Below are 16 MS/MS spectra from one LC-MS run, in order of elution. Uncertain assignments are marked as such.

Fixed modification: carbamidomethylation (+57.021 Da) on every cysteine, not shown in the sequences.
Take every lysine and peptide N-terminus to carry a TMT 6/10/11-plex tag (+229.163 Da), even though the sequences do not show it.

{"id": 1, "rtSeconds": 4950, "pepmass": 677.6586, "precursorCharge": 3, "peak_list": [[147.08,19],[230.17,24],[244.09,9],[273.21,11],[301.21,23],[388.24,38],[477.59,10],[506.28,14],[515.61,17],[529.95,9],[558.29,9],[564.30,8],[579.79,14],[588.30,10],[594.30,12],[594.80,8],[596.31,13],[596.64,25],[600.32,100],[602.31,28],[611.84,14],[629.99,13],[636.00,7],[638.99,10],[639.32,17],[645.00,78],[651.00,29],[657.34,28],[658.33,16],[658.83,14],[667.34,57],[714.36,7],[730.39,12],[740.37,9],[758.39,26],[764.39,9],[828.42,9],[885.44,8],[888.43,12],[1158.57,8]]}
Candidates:
1. ASPN[Deamidated]GT[Phospho]PPRRPSNAGNQ (toss-up)
Observed mass: 2029.954 Da
Fragment assignments: {"147.08": "y1", "301.21": "b1", "388.24": "b2", "600.32": "b4", "657.34": "b5", "244.09": "y2-NH3", "588.30": "y11-H2O 2+", "667.34": "y13-H3PO4 2+", "639.32": "b5-H2O", "740.37": "b6-H3PO4", "273.21": "a1", "645.00": "precursor-H3PO4 3+", "230.17": "intact tag"}

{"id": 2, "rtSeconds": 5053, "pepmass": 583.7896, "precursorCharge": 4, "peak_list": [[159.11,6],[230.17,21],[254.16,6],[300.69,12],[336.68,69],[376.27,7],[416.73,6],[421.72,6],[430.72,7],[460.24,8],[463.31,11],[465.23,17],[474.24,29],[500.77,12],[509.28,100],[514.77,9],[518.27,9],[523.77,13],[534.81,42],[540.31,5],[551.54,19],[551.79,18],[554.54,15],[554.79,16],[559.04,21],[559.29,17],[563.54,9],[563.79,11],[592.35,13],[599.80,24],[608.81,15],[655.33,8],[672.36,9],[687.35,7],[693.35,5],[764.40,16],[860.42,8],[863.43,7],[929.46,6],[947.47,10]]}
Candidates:
1. RGGGDSTSVST[Phospho]PRGDESK at M+1 (very likely)
Matched intensity: 66%; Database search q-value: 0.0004; Observed mass: 2331.129 Da (M+1 peak); Order not fixed by the main ion series: R1-D5, S6-T7, S10-T11, P12-R13, G14-D15
Fragment assignments: {"376.27": "y1", "463.31": "y2", "592.35": "y3", "764.40": "y5", "509.28": "y7 2+", "672.36": "b5", "336.68": "b5 2+", "430.72": "b7 2+", "947.47": "b8", "474.24": "b8 2+", "523.77": "b9 2+", "500.77": "y7-NH3 2+", "540.31": "b4-NH3", "655.33": "b5-NH3", "421.72": "b7-H2O 2+", "929.46": "b8-H2O", "465.23": "b8-H2O 2+", "514.77": "b9-H2O 2+", "608.81": "b11-H3PO4 2+", "559.04": "precursor-H3PO4 4+", "254.16": "internal PR", "230.17": "intact tag", "559.29": "precursor-H3PO4 4+ M+1"}

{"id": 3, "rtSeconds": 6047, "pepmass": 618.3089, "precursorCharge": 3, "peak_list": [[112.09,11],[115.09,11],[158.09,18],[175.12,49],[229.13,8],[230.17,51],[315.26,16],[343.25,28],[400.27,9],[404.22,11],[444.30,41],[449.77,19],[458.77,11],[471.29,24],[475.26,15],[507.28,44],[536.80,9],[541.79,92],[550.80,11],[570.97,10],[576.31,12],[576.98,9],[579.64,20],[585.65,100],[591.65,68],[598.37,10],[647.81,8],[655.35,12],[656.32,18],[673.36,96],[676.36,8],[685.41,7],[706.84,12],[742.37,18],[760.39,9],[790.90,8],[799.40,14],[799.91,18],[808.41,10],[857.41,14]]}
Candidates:
1. LTPGSGRDS[Phospho]PTAASAR (near certain)
Matched intensity: 74%; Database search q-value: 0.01; Observed mass: 1851.905 Da; Order not fixed by the main ion series: P3-G4, G6-R7, A13-A15
Fragment assignments: {"175.12": "y1", "404.22": "y4", "475.26": "y5", "576.31": "y6", "673.36": "y7", "343.25": "b1", "444.30": "b2", "598.37": "b4", "685.41": "b5", "449.77": "b7 2+", "507.28": "b8 2+", "158.09": "y1-NH3", "229.13": "y2-NH3", "655.35": "y7-H2O", "742.37": "y8-H3PO4", "857.41": "y9-H3PO4", "656.32": "y14-H3PO4 2+", "706.84": "y15-H3PO4 2+", "541.79": "b9-H3PO4 2+", "676.36": "b12-H3PO4 2+", "315.26": "a1", "585.65": "precursor-H3PO4 3+", "112.09": "R-NH3 immonium", "230.17": "intact tag"}

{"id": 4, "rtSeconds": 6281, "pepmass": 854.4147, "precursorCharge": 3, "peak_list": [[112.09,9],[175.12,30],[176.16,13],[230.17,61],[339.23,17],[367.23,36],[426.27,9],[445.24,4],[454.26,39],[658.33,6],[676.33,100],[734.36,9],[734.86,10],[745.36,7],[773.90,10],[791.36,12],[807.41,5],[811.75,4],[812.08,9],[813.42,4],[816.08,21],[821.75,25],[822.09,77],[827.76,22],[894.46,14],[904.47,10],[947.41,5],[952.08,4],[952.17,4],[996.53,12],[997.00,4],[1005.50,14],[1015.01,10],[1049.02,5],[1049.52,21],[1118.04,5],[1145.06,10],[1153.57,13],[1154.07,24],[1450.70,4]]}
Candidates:
1. HSPVTSSAPGPLRS[Phospho]SN[Deamidated]GTSQQR (toss-up)
Observed mass: 2560.222 Da
Fragment assignments: {"175.12": "y1", "676.33": "y6", "791.36": "y7", "367.23": "b1", "454.26": "b2", "996.53": "b8", "658.33": "y6-H2O", "947.41": "y9-H3PO4", "734.36": "y14-H3PO4 2+", "1005.50": "y20-H3PO4 2+", "1049.02": "y21-H3PO4 2+", "894.46": "b16-H3PO4 2+", "339.23": "a1", "426.27": "a2", "821.75": "precursor-H3PO4 3+", "112.09": "R-NH3 immonium", "230.17": "intact tag", "734.86": "y14-H3PO4 2+ M+1"}

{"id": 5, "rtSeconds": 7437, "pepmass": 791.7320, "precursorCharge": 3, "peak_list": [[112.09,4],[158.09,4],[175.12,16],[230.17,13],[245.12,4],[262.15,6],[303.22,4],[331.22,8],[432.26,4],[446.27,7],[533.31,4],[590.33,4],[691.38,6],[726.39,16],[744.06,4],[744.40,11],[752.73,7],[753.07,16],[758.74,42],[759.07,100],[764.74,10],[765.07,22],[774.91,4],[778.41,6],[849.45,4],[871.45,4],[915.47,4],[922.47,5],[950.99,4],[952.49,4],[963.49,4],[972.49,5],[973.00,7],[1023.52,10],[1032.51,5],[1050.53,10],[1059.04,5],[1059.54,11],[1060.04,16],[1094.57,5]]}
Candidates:
1. TTTGTSAGGSLAASRPNS[Phospho]ALSR at M+1 (very likely)
2. TTTGTSAGGSLAAS[Phospho]RPNSALSR at M+1 (long shot)
Matched intensity: 68%; Observed mass: 2372.174 Da (M+1 peak); Order not fixed by the main ion series: L11-R15, P16-S18, A19-L20
Fragment assignments, assuming the first: {"175.12": "y1", "262.15": "y2", "446.27": "y4", "331.22": "b1", "432.26": "b2", "533.31": "b3", "590.33": "b4", "691.38": "b5", "778.41": "b6", "849.45": "b7", "963.49": "b9", "1050.53": "b10", "774.91": "b15 2+", "158.09": "y1-NH3", "245.12": "y2-NH3", "726.39": "y7-H3PO4", "972.49": "y21-H3PO4 2+", "1032.51": "b10-H2O", "871.45": "b17-H2O 2+", "303.22": "a1", "758.74": "precursor-H3PO4 3+", "112.09": "R-NH3 immonium", "230.17": "intact tag", "759.07": "precursor-H3PO4 3+ M+1", "973.00": "y21-H3PO4 2+ M+1"}

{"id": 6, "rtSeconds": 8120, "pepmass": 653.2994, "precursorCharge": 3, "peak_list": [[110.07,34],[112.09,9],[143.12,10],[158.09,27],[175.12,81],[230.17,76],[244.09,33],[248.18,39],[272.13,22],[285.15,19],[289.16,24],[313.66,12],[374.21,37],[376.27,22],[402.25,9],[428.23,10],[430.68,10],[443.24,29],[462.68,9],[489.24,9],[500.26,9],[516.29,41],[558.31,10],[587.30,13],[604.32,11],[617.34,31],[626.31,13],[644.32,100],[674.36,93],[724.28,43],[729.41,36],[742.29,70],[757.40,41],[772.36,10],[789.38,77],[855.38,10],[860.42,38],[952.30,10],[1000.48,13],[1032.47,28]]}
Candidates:
1. SGS[Phospho]GSGLAGDAN[Deamidated]GTGGLGGR (very likely)
Matched intensity: 76%; Observed mass: 1956.876 Da; Order not fixed by the main ion series: S1-G6, G9-D10
Fragment assignments: {"175.12": "y1", "289.16": "y3", "402.25": "y4", "516.29": "y6", "617.34": "y7", "674.36": "y8", "789.38": "y9", "860.42": "y10", "1032.47": "y12", "742.29": "b6", "855.38": "b7", "158.09": "y1-NH3", "272.13": "y3-NH3", "772.36": "y9-NH3", "443.24": "b3-H3PO4", "500.26": "b4-H3PO4", "587.30": "b5-H3PO4", "644.32": "b6-H3PO4", "724.28": "b6-H2O", "757.40": "b7-H3PO4", "1000.48": "b10-H3PO4", "244.09": "internal AGD", "112.09": "R-NH3 immonium", "230.17": "intact tag"}

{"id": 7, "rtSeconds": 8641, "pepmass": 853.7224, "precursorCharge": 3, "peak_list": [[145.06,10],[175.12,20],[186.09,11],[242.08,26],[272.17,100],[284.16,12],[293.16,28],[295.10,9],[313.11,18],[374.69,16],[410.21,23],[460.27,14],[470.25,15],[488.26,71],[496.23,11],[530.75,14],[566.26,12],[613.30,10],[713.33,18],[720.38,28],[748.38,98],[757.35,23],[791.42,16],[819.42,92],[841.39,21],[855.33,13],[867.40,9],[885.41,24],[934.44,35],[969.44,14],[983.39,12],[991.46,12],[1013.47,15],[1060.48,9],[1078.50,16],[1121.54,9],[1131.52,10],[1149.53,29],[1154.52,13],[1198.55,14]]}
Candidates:
1. GGGSPYAN[Deamidated]GSALGGAGAGAGSGGGTS[Phospho]PR at M+1 (very likely)
Matched intensity: 74%; Observed mass: 2558.145 Da (M+1 peak); Order not fixed by the main ion series: G1-S4, P5-Y6, L12-A17, G18-A19, G20-S26
Fragment assignments: {"175.12": "y1", "272.17": "y2", "855.33": "y9", "983.39": "y11", "488.26": "b4", "748.38": "b6", "819.42": "b7", "934.44": "b8", "991.46": "b9", "1078.50": "b10", "1149.53": "b11", "613.30": "y7-H3PO4", "757.35": "y9-H3PO4", "885.41": "y11-H3PO4", "1013.47": "y13-H3PO4", "1198.55": "y16-H3PO4", "470.25": "b4-H2O", "1060.48": "b10-H2O", "1131.52": "b11-H2O", "460.27": "a4", "720.38": "a6", "791.42": "a7", "1121.54": "a11", "145.06": "internal GS", "186.09": "internal GGA"}

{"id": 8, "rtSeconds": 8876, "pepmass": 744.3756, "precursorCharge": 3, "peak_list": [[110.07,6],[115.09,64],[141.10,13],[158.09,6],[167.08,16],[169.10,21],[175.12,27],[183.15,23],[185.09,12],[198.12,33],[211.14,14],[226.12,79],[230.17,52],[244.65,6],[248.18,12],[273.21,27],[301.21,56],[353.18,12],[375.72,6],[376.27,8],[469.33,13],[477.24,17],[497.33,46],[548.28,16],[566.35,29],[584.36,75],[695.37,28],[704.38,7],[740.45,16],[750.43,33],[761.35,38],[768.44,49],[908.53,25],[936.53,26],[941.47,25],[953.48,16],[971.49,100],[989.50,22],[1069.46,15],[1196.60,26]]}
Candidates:
1. APVSPSPAPQPLGSS[Phospho]ANSTR at M+1 (toss-up)
2. APVSPSPAPQPLGS[Phospho]SANSTR at M+1 (toss-up)
Observed mass: 2230.105 Da (M+1 peak)
Fragment assignments, assuming the first: {"175.12": "y1", "477.24": "y4", "548.28": "y5", "1069.46": "y10", "301.21": "b1", "497.33": "b3", "584.36": "b4", "768.44": "b6", "936.53": "b8", "158.09": "y1-NH3", "761.35": "y8-H3PO4", "971.49": "y10-H3PO4", "1196.60": "y12-H3PO4", "566.35": "b4-H2O", "750.43": "b6-H2O", "273.21": "a1", "469.33": "a3", "740.45": "a6", "908.53": "a8", "141.10": "internal PA-CO", "167.08": "internal SP-H2O", "169.10": "internal PA", "183.15": "internal PL-CO", "185.09": "internal SP", "198.12": "internal PQ-CO", "211.14": "internal PL", "226.12": "internal PQ", "353.18": "internal PSPA", "230.17": "intact tag"}

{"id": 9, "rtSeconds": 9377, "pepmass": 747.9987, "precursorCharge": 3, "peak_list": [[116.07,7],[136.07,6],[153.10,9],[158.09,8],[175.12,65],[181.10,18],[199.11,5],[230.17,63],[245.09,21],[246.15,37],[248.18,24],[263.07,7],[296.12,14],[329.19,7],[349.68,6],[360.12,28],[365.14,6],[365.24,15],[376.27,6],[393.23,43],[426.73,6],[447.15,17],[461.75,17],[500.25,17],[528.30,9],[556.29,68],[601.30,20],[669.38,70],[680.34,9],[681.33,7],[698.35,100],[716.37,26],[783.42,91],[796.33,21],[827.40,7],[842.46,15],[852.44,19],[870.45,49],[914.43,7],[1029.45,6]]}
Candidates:
1. YYLNSPM[Oxidation]DSEPTGNT[Phospho]AR at M+1 (near certain)
Matched intensity: 87%; Observed mass: 2240.974 Da (M+1 peak); Order not fixed by the main ion series: P6-E10, P11-T15
Fragment assignments: {"175.12": "y1", "246.15": "y2", "796.33": "y7", "393.23": "b1", "556.29": "b2", "669.38": "b3", "783.42": "b4", "870.45": "b5", "158.09": "y1-NH3", "329.19": "y3-H3PO4", "500.25": "y5-H3PO4", "601.30": "y6-H3PO4", "698.35": "y7-H3PO4", "349.68": "y7-H3PO4 2+", "827.40": "y8-H3PO4", "914.43": "y9-H3PO4", "1029.45": "y10-H3PO4", "852.44": "b5-H2O", "365.24": "a1", "528.30": "a2", "842.46": "a5", "181.10": "internal PT-H2O", "199.11": "internal PT", "245.09": "internal PM[Oxidation]", "263.07": "internal M[Oxidation]D", "360.12": "internal PM[Oxidation]D", "447.15": "internal SPM[Oxidation]D", "136.07": "Y immonium", "230.17": "intact tag"}

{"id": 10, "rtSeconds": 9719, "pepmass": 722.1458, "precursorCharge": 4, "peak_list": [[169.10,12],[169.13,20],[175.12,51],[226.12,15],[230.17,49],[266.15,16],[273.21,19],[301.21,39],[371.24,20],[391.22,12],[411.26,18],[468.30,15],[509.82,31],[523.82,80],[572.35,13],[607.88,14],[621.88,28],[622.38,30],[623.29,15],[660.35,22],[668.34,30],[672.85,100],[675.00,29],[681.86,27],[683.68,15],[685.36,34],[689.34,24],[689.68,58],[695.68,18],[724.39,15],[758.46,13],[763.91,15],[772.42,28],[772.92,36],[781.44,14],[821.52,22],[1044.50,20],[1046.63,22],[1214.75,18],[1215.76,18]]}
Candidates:
1. RPPVAAPQPVPPALTAPDGAGRS[Phospho]PVR at M+2 (very likely)
Matched intensity: 42%; Observed mass: 2884.554 Da (M+2 peak); Order not fixed by the main ion series: R1-A6, P7-Q8, P11-S23, P24-V25
Fragment assignments: {"175.12": "y1", "371.24": "y3", "821.52": "b6", "411.26": "b6 2+", "1046.63": "b8", "523.82": "b8 2+", "572.35": "b9 2+", "621.88": "b10 2+", "781.44": "y8-H3PO4", "391.22": "y8-H3PO4 2+", "623.29": "y12-H2O 2+", "772.42": "y16-H3PO4 2+", "266.15": "internal PPA", "230.17": "intact tag", "622.38": "b10 2+ M+1", "772.92": "y16-H3PO4 2+ M+1"}

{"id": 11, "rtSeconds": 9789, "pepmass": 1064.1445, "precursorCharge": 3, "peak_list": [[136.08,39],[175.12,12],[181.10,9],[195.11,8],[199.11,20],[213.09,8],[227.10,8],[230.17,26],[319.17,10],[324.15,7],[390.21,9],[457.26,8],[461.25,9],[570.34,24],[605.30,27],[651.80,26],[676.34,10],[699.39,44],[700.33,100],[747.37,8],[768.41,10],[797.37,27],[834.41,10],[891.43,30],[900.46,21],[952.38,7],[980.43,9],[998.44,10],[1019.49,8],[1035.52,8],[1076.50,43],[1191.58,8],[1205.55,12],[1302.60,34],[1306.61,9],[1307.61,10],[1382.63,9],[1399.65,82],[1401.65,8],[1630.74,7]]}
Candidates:
1. S[Phospho]ASLESNYQDGVETPPEGGAGSAAGSAAGSR at M+1 (toss-up)
2. SAS[Phospho]LESNYQDGVETPPEGGAGSAAGSAAGSR at M+1 (toss-up)
Observed mass: 3189.412 Da (M+1 peak)
Fragment assignments, assuming the first: {"175.12": "y1", "319.17": "y3", "390.21": "y4", "461.25": "y5", "605.30": "y7", "676.34": "y8", "747.37": "y9", "834.41": "y10", "891.43": "y11", "1019.49": "y13", "1076.50": "y14", "1205.55": "y15", "1302.60": "y16", "651.80": "y16 2+", "1399.65": "y17", "700.33": "y17 2+", "797.37": "b5", "998.44": "b7", "1382.63": "y17-NH3", "457.26": "b3-H3PO4", "570.34": "b4-H3PO4", "699.39": "b5-H3PO4", "900.46": "b7-H3PO4", "980.43": "b7-H2O", "1191.58": "b9-H3PO4", "1306.61": "b10-H3PO4", "181.10": "internal TP-H2O", "195.11": "internal PP", "199.11": "internal TP", "227.10": "internal PE", "324.15": "internal PPE", "136.08": "Y immonium", "230.17": "intact tag", "1307.61": "b10-H3PO4 M+1"}

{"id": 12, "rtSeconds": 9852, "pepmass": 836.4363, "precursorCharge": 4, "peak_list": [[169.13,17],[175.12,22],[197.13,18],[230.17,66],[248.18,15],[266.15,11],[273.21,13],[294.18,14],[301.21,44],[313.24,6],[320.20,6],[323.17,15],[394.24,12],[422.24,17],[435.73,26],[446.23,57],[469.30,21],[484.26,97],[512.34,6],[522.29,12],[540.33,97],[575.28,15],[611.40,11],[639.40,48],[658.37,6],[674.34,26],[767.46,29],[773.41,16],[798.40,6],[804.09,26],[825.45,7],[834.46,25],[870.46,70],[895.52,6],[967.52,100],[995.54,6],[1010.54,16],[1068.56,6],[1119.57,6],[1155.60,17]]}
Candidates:
1. APAAVQQN[Deamidated]GS[Phospho]SSKPPAGVSTPPVVEPSSR at M+1 (very likely)
Matched intensity: 91%; Observed mass: 3341.716 Da (M+1 peak); Order not fixed by the main ion series: P2-A3, G9-V18, P26-S28
Fragment assignments: {"175.12": "y1", "446.23": "y4", "575.28": "y5", "674.34": "y6", "773.41": "y7", "870.46": "y8", "435.73": "y8 2+", "967.52": "y9", "484.26": "y9 2+", "1068.56": "y10", "1155.60": "y11", "301.21": "b1", "469.30": "b3", "540.33": "b4", "639.40": "b5", "767.46": "b6", "895.52": "b7", "1010.54": "b8", "834.46": "b13-H3PO4 2+", "995.54": "b17-H3PO4 2+", "273.21": "a1", "512.34": "a4", "611.40": "a5", "169.13": "internal PV-CO", "197.13": "internal PV", "266.15": "internal PPA", "294.18": "internal PPV", "323.17": "internal PPAG", "422.24": "internal PPAGV", "522.29": "internal PPVVE", "230.17": "intact tag"}

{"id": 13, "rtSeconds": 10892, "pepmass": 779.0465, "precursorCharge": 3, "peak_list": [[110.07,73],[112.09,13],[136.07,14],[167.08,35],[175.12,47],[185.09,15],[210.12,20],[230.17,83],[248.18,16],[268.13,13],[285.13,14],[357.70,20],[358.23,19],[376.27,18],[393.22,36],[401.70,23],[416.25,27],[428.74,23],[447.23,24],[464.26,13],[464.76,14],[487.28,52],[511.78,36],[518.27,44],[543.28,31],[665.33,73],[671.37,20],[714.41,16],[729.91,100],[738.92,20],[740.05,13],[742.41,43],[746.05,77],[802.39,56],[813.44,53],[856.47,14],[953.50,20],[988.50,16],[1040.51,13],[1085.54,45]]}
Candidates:
1. WAPSAAAS[Phospho]PTPSVHFAGASGR at M+1 (toss-up)
2. WAPSAAASPT[Phospho]PSVHFAGASGR at M+1 (toss-up)
Observed mass: 2334.118 Da (M+1 peak)
Fragment assignments, assuming the first: {"175.12": "y1", "447.23": "y5", "518.27": "y6", "665.33": "y7", "802.39": "y8", "401.70": "y8 2+", "988.50": "y10", "1085.54": "y11", "543.28": "y11 2+", "416.25": "b1", "487.28": "b2", "671.37": "b4", "742.41": "b5", "813.44": "b6", "953.50": "b8-H3PO4", "714.41": "a5", "746.05": "precursor-H3PO4 3+", "167.08": "internal PS-H2O", "185.09": "internal PS", "285.13": "internal HF", "110.07": "H immonium", "112.09": "R-NH3 immonium", "230.17": "intact tag"}

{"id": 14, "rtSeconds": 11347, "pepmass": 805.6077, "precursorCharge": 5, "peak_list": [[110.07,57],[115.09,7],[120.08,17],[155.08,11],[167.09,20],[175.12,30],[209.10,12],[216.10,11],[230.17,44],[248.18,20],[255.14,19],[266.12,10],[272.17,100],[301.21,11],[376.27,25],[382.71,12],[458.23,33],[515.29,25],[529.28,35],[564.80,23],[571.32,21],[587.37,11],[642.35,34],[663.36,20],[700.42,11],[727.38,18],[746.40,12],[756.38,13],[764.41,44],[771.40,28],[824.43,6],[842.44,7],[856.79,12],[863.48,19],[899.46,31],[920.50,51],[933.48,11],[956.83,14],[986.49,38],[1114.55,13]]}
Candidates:
1. ATGGFTVGHAPLDARPPVRSELGS[Phospho]PGAGASGAEALGEPR at M+2 (likely)
2. ATGGFTVGHAPLDARPPVRS[Phospho]ELGSPGAGASGAEALGEPR at M+2 (long shot)
Observed mass: 4023.002 Da (M+2 peak)
Fragment assignments, assuming the first: {"175.12": "y1", "272.17": "y2", "458.23": "y4", "571.32": "y5", "642.35": "y6", "771.40": "y7", "842.44": "y8", "899.46": "y9", "986.49": "y10", "1114.55": "y12", "301.21": "b1", "663.36": "b5", "764.41": "b6", "863.48": "b7", "920.50": "b8", "529.28": "b9 2+", "564.80": "b10 2+", "727.38": "b13 2+", "255.14": "y2-NH3", "824.43": "y8-H2O", "746.40": "b6-H2O", "155.08": "internal PG", "209.10": "internal HA", "216.10": "internal TGG", "266.12": "internal GHA", "110.07": "H immonium", "120.08": "F immonium", "230.17": "intact tag"}

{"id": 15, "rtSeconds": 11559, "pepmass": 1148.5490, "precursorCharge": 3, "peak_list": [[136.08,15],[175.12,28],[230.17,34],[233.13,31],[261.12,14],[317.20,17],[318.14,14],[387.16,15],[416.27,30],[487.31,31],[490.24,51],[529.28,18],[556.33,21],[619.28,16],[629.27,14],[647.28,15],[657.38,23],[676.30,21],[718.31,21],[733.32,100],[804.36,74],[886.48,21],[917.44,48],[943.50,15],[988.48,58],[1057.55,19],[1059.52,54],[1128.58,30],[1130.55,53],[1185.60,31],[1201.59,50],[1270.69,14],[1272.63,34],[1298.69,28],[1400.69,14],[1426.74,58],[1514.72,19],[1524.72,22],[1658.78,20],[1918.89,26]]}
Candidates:
1. SVAS[Phospho]TTQGGGAGLQPYGSGGGAAAAAALAGGEGGGGSR at M+1 (likely)
2. SVAST[Phospho]TQGGGAGLQPYGSGGGAAAAAALAGGEGGGGSR at M+1 (long shot)
3. SVASTT[Phospho]QGGGAGLQPYGSGGGAAAAAALAGGEGGGGSR at M+1 (long shot)
Observed mass: 3442.625 Da (M+1 peak)
Fragment assignments, assuming the first: {"175.12": "y1", "490.24": "y6", "619.28": "y7", "676.30": "y8", "733.32": "y9", "804.36": "y10", "917.44": "y11", "988.48": "y12", "1059.52": "y13", "1130.55": "y14", "1201.59": "y15", "1272.63": "y16", "1400.69": "y18", "1514.72": "y20", "1658.78": "y22", "1918.89": "y24", "317.20": "b1", "416.27": "b2", "487.31": "b3", "1524.72": "b14", "556.33": "b4-H3PO4", "657.38": "b5-H3PO4", "886.48": "b7-H3PO4", "943.50": "b8-H3PO4", "1057.55": "b10-H3PO4", "1128.58": "b11-H3PO4", "1185.60": "b12-H3PO4", "1298.69": "b13-H3PO4", "1426.74": "b14-H3PO4", "233.13": "internal PY-CO", "261.12": "internal PY", "318.14": "internal PYG", "136.08": "Y immonium", "230.17": "intact tag"}

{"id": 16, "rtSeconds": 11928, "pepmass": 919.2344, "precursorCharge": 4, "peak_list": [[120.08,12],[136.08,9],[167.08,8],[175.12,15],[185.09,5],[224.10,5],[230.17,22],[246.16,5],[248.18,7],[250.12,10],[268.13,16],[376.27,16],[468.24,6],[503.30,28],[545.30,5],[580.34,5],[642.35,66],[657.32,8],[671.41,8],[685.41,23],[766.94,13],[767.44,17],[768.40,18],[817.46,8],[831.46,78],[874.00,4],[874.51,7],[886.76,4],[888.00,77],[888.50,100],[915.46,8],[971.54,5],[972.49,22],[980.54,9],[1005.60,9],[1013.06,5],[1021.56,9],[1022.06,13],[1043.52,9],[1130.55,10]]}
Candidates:
1. ESTTKPGPIYELPSTLSAISAGFGS[Phospho]PPTTAR at M+2 (near certain)
Matched intensity: 85%; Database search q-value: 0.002; Observed mass: 3672.908 Da (M+2 peak); Order not fixed by the main ion series: E1-K5, P6-G7, P8-I9, P13-S25, P27-T29
Fragment assignments: {"175.12": "y1", "246.16": "y2", "545.30": "y5", "642.35": "y6", "1005.60": "b5", "503.30": "b5 2+", "580.34": "b7 2+", "685.41": "b9 2+", "766.94": "b10 2+", "831.46": "b11 2+", "888.00": "b12 2+", "768.40": "y8-H3PO4", "915.46": "y9-H3PO4", "972.49": "y10-H3PO4", "1043.52": "y11-H3PO4", "1130.55": "y12-H3PO4", "1021.56": "b15-H2O 2+", "167.08": "internal PS-H2O", "185.09": "internal PS", "468.24": "internal PPTTA", "657.32": "internal PGPIYE", "120.08": "F immonium", "136.08": "Y immonium", "230.17": "intact tag", "767.44": "b10 2+ M+1", "888.50": "b12 2+ M+1", "1022.06": "b15-H2O 2+ M+1"}

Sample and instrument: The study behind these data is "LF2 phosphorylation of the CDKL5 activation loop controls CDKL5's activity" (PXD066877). Sample: Chlamydomonas reinhardtii. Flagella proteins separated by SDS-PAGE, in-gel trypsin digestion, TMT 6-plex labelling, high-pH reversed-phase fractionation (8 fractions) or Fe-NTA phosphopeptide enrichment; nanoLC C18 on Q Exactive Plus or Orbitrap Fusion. Experimental condition: method: TMT 6-plex, Q Exactive Plus. Proteolytic enzyme: trypsin. Fragmentation was done with HCD.